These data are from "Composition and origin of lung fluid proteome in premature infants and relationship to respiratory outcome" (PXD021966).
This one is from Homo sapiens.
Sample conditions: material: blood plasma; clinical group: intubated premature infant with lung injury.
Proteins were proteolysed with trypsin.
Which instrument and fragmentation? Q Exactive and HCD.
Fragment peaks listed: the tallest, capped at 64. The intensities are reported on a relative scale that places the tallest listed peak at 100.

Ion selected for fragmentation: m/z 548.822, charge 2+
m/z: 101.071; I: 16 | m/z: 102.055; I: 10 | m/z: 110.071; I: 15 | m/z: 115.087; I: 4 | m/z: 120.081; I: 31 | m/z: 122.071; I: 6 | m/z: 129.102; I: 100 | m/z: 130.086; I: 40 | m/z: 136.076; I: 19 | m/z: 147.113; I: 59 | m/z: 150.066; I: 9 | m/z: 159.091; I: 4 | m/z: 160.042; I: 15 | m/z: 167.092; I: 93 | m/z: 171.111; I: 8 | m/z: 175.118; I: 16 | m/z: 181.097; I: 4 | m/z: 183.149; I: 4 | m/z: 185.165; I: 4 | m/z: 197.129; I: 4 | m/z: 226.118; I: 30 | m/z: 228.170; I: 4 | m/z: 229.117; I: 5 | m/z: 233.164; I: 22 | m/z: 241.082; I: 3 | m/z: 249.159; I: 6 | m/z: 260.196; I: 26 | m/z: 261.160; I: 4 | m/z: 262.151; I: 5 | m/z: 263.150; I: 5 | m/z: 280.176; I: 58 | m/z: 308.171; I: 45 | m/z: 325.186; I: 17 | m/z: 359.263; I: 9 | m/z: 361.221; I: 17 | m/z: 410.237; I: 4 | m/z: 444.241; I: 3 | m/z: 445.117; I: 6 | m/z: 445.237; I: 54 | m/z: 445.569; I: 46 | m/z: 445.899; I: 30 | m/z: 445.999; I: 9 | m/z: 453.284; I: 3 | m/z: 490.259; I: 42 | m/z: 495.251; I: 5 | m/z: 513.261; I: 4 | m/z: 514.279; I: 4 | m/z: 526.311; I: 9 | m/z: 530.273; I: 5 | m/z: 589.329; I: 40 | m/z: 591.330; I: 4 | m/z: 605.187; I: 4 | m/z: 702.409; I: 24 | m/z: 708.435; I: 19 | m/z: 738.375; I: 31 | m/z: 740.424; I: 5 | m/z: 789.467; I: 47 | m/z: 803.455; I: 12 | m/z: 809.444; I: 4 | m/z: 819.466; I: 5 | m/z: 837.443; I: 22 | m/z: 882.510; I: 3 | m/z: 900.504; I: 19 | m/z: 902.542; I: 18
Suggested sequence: H(+57.02)ITSLEVIK
Match probability: 70%
Next best: (+57.02)-HITSLEVIK, probability 20%
Observed mass: 1095.629 Da
Fragment matches (top candidate): 102.055: immonium E, 110.071: immonium H, 129.102: y(1)-18, 130.086: y(1)-17, 147.113: y(1), 167.092: a(1), 260.196: y(2), 280.176: a(2), 308.171: b(2), 359.263: y(3), 591.330: b(5)-18, 738.375: b(6), 789.467: y(7), 809.444: a(7), 837.443: b(7), 902.542: y(8)